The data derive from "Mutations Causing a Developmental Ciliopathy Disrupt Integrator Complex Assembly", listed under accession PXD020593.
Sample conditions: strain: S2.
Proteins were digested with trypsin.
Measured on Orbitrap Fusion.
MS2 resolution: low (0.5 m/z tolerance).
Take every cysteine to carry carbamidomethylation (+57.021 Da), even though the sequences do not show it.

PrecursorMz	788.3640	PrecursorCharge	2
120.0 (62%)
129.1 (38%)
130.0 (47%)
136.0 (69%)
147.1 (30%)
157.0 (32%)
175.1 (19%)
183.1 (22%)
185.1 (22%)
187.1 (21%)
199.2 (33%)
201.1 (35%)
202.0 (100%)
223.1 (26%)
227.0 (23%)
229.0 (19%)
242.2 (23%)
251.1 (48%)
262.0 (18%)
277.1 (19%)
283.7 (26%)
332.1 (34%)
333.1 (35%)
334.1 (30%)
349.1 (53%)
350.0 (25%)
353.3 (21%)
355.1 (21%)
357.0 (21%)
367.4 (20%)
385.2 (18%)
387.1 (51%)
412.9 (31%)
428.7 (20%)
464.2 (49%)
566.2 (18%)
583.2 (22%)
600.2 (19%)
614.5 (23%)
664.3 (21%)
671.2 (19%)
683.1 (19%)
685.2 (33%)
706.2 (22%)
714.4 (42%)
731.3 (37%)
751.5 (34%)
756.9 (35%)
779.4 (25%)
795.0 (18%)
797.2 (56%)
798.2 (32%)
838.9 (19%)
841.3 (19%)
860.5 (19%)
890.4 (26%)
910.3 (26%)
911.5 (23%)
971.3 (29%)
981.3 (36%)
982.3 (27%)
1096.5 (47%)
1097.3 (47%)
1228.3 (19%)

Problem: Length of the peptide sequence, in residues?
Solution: 14 amino acid residues.

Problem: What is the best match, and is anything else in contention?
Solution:
* SNFMDAISFVMGEK (confident)

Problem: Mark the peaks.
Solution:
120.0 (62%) immonium F
129.1 (38%) y1-H2O
130.0 (47%) ?
136.0 (69%) ?
147.1 (30%) y1
157.0 (32%) ?
175.1 (19%) ?
183.1 (22%) ?
185.1 (22%) b2-NH3
187.1 (21%) ?
199.2 (33%) ?
201.1 (35%) ?
202.0 (100%) b2
223.1 (26%) ?
227.0 (23%) ?
229.0 (19%) ?
242.2 (23%) ?
251.1 (48%) ?
262.0 (18%) ?
277.1 (19%) ?
283.7 (26%) ?
332.1 (34%) b3-NH3
333.1 (35%) y3
334.1 (30%) ?
349.1 (53%) b3
350.0 (25%) ?
353.3 (21%) ?
355.1 (21%) ?
357.0 (21%) ?
367.4 (20%) ?
385.2 (18%) ?
387.1 (51%) ?
412.9 (31%) ?
428.7 (20%) ?
464.2 (49%) y4
566.2 (18%) ?
583.2 (22%) ?
600.2 (19%) ?
614.5 (23%) y11 2+
664.3 (21%) ?
671.2 (19%) ?
683.1 (19%) ?
685.2 (33%) ?
706.2 (22%) ?
714.4 (42%) ?
731.3 (37%) ?
751.5 (34%) ?
756.9 (35%) ?
779.4 (25%) ?
795.0 (18%) ?
797.2 (56%) y7
798.2 (32%) y7 M+1
838.9 (19%) ?
841.3 (19%) ?
860.5 (19%) ?
890.4 (26%) ?
910.3 (26%) ?
911.5 (23%) ?
971.3 (29%) ?
981.3 (36%) y9
982.3 (27%) y9 M+1
1096.5 (47%) y10
1097.3 (47%) ?
1228.3 (19%) ?

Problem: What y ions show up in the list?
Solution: y1, y3, y4, y7, y9, y10 and y11.

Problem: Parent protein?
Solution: Structural maintenance of chromosomes protein (SMC1, Q9VCD8, Drosophila melanogaster), residues 62 to 75.